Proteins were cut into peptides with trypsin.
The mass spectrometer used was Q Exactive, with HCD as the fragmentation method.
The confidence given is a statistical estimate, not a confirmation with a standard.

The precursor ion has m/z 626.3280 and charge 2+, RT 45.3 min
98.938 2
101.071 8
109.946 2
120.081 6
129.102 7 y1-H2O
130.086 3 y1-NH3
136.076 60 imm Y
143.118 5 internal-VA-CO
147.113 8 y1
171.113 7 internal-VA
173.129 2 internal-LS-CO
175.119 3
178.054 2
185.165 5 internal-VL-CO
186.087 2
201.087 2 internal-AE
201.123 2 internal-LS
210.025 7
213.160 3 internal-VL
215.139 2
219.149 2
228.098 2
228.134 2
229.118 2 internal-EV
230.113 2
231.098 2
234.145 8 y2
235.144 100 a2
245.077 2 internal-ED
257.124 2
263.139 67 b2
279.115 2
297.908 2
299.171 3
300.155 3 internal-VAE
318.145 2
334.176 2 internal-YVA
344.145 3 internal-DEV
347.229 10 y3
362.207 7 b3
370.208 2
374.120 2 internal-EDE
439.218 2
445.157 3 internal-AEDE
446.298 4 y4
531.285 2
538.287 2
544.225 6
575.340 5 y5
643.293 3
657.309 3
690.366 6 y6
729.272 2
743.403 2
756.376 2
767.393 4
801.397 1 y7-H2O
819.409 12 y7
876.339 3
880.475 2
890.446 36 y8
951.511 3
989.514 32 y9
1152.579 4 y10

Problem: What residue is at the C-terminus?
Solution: Residue: lysine (K).

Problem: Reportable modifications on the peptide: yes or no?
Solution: The answer is no.

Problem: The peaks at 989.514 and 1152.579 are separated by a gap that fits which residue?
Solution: A difference of 163.065 is observed; it matches tyrosine (Y), residue mass 163.063.

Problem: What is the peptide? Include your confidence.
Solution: VYVAEDEVLSK, probability 99%

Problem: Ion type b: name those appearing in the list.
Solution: b2 and b3.

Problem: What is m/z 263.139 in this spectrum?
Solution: Identity of m/z 263.139: b2 - the first 2 residues (VY), charge 1+.